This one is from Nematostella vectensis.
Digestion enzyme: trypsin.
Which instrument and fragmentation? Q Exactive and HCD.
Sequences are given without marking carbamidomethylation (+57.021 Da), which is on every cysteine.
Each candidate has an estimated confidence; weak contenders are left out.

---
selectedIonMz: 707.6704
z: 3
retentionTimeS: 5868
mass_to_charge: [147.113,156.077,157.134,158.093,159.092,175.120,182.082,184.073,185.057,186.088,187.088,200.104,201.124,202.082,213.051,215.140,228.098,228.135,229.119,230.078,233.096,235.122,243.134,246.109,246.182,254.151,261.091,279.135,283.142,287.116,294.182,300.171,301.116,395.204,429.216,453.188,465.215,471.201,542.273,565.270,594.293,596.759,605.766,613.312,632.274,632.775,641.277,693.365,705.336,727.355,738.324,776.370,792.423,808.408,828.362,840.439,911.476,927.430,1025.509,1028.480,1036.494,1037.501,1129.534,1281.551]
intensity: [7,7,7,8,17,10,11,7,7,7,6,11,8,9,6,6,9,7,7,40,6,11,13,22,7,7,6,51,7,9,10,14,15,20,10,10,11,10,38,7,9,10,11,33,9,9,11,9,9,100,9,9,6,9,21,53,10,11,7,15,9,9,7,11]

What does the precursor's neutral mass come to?
2119.989 Da, calculated as (m/z − 1.00728) × 3.

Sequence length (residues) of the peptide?
19 residues long.

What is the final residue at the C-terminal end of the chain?
Arginine, R.

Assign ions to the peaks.
175.120 [y1] | 395.204 [y3] | 542.273 [y4] | 613.312 [y5] | 727.355 [y6] | 840.439 [y7] | 911.476 [y8] | 1025.509 [y9] | 808.408 [y14^2] | 246.109 [b3] | 605.766 [b11^2] | 1281.551 [b12] | 641.277 [b12^2] | 158.093 [y1-NH3] | 228.098 [b3-H2O] | 596.759 [b11-H2O^2] | 632.274 [b12-H2O^2] | 632.775 [b12-NH3^2] | 186.088 [int(NA)] | 215.140 [int(EL-CO)] | 228.135 [int(LN)] | 233.096 [int(TM)] | 235.122 [int(PH)] | 243.134 [int(EL)] | 261.091 [int(ME)] | 705.336 [int(PHELNN)]

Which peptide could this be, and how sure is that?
{"SGTMEPHELNNALNAFGYR": "almost certain, 99%"}

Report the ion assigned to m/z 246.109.
That's b3 at m/z 246.109, in other words the first 3 residues (SGT), charge 1+.

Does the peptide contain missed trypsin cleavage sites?
No missed cleavages.

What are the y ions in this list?
y1, y3, y4, y5, y6, y7, y8, y9 and y14.

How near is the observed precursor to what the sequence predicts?
A theoretical m/z of 707.6655 puts the error at +7.0 ppm.